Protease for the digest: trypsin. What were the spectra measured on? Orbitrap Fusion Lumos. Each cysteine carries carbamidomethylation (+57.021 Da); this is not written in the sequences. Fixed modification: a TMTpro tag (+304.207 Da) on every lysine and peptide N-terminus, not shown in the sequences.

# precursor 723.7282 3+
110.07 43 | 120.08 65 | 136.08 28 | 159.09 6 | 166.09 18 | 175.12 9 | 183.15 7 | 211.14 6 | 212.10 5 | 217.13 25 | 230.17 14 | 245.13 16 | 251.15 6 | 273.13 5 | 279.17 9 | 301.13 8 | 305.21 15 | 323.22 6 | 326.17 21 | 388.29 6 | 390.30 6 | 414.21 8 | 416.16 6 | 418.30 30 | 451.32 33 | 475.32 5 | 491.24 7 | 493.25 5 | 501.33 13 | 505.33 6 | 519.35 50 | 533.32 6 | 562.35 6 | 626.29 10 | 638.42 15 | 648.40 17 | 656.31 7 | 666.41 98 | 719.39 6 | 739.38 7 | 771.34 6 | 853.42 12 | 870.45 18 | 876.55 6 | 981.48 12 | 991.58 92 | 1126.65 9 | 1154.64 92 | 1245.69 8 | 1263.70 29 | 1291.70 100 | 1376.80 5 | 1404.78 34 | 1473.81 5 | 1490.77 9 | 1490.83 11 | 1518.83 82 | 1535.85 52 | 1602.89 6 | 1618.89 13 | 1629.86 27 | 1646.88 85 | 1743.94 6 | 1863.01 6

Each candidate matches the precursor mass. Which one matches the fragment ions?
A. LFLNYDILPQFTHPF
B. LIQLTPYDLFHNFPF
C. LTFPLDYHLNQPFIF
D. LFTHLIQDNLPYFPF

Which one? C, LTFPLDYHLNQPFIF.

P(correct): 95%
Marked peaks:
mz,ion
1291.70,b8
666.41,b3
991.58,b6
1154.64,b7
1646.88,b11
1518.83,b10
120.08,imm. F
519.35,b2
110.07,imm. H
1404.78,b9
418.30,b1
1263.70,a8
136.08,imm. Y
1629.86,b11-NH3
217.13,internal FP-CO
326.17,internal PLD
166.09,y1
648.40,b3-H2O
245.13,internal FP
638.42,a3
305.21,intact tag
501.33,b2-H2O
1618.89,a11
1490.83,a10
626.29,internal PLDYH
1126.65,a7
279.17,y2
301.13,internal YH
414.21,internal YHL
739.38,internal PLDYHL
183.15,internal PL-CO
1743.94,b12
416.16,internal DYH
211.14,internal PL
390.30,a1
876.55,b5
251.15,internal HL
493.25,internal HLNQ
1376.80,a9
273.13,internal YH-CO